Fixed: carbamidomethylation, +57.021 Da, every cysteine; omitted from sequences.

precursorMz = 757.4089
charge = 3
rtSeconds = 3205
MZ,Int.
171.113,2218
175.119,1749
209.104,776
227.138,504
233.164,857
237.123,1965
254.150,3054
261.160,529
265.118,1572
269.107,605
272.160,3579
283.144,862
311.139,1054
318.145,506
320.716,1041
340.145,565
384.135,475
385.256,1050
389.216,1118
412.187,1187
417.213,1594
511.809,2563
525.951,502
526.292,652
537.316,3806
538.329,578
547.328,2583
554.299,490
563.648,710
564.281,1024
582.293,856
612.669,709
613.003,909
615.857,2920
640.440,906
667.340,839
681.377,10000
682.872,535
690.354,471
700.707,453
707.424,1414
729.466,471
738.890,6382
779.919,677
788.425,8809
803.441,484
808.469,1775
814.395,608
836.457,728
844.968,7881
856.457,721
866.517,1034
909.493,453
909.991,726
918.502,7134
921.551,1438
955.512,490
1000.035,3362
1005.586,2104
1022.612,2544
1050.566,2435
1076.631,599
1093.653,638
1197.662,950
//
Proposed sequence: GLTYFIVDMHAPGVEVRPLR
How sure: high
Modified residues: none
Theoretical neutral mass: 2269.2041 Da
Error: +0.3 ppm
Intensity explained: 80%
Backbone bonds with an ion: 13 of 19
Protein match: Acyl-CoA dehydrogenase (FRAAL0378, Q0RTP4)
Residues: 156-175
Taxon: Frankia alni
Observed mass: 2269.205 Da
Matched peaks: {"171.113": "b2", "175.119": "y1", "209.104": "int. HA", "233.164": "int. FI-CO", "237.123": "int. TY-CO", "254.150": "b3-H2O", "261.160": "int. FI", "265.118": "int. TY", "269.107": "int. MH", "272.160": "b3", "283.144": "int. YF-CO", "311.139": "int. YF", "320.716": "y5^2", "340.145": "int. MHA", "384.135": "int. DMH", "385.256": "y3", "412.187": "int. TYF", "417.213": "b4-H2O", "511.809": "y9^2", "547.328": "y10^2", "554.299": "a5", "564.281": "b5-H2O", "582.293": "b5", "615.857": "y11^2", "681.377": "y12^2", "700.707": "y18^3", "738.890": "y13^2", "779.919": "y14-NH3^2", "788.425": "y14^2", "836.457": "y15-NH3^2", "844.968": "y15^2", "909.493": "y16-H2O^2", "909.991": "y16-NH3^2", "918.502": "y16^2", "1000.035": "y17^2", "1005.586": "y9-NH3", "1022.612": "y9", "1050.566": "y18^2", "1076.631": "y10-NH3", "1093.653": "y10"}
Probably co-isolated: LGM[+15.9949]FELTGLPPAPR, 2+, precursor 757.91. Ions: y5 537.316, y7 707.424, y8 808.469, y9 921.551, y11 1197.662

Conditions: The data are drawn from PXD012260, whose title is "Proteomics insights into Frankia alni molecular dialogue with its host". Organism of origin: Frankia alni ACN14a. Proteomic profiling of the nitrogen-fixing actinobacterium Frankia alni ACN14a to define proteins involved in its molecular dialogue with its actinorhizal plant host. Digestion protease: trypsin. Acquired on Q Exactive.